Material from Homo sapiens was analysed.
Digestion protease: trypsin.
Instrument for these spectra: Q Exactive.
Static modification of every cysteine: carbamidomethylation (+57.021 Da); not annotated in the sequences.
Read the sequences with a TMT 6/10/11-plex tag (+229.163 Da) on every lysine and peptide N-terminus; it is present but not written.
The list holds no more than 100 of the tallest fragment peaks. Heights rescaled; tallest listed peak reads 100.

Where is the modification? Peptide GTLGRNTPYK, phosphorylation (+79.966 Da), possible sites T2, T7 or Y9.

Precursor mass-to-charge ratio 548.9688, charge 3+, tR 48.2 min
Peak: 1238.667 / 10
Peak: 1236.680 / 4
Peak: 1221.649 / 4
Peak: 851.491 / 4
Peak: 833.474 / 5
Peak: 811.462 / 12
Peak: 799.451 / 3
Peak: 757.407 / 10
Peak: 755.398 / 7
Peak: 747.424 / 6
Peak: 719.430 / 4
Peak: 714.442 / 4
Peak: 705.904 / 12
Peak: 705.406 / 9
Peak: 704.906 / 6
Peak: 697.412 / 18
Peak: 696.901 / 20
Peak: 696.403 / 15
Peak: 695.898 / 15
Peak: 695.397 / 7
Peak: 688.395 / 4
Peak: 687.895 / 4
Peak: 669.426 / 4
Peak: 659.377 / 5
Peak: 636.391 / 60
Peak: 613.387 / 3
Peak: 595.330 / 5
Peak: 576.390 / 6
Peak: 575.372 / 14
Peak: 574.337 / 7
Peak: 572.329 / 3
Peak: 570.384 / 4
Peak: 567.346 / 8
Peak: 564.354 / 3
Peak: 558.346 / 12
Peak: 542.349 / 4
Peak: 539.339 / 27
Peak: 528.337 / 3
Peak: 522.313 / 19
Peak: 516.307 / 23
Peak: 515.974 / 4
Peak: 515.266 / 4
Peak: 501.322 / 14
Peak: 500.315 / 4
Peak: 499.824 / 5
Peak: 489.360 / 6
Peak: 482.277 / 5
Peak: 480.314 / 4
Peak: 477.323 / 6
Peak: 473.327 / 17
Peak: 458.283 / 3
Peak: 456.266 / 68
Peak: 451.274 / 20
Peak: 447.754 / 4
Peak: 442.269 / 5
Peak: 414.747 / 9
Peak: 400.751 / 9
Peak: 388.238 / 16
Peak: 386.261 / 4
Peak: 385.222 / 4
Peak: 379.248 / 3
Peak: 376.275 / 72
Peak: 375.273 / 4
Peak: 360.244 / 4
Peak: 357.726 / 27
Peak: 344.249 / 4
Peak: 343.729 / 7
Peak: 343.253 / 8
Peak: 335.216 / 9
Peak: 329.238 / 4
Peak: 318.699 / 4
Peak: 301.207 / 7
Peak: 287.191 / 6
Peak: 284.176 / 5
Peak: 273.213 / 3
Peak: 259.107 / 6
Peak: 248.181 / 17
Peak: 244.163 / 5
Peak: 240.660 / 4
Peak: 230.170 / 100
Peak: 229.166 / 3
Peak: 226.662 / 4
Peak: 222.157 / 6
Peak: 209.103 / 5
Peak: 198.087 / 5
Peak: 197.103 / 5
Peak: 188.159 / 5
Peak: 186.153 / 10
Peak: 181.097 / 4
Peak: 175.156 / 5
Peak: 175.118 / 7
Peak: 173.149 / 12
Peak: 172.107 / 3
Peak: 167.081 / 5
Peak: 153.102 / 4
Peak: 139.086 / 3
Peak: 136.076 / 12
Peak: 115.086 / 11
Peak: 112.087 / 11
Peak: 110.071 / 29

Placement on T7 fits y3(2+) at 318.699, y2 at 539.339 and y3 at 636.391; placement on Y9 does not. The signal assigned to b5(2+) at 357.726, b2 at 388.238 and b3 at 501.322 is compatible with T7 and not with T2. So it is T7: GTLGRNT[+79.9663]PYK.

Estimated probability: 99%
Fragment assignments:
112.087: R-NH3 immonium
136.076: Y immonium
230.170: whole tag
287.191: b1
318.699: y3(2+)
357.726: b5(2+)
360.244: a2
376.275: y1
388.238: b2
414.747: b6(2+)
456.266: b7-H3PO4(2+)
473.327: a3
501.322: b3
516.307: p-H3PO4(3+)
522.313: y2-NH3
539.339: y2
558.346: b4
636.391: y3
697.412: b5-NH3
714.442: b5
719.430: y4-H3PO4
811.462: b6-NH3
833.474: y5-H3PO4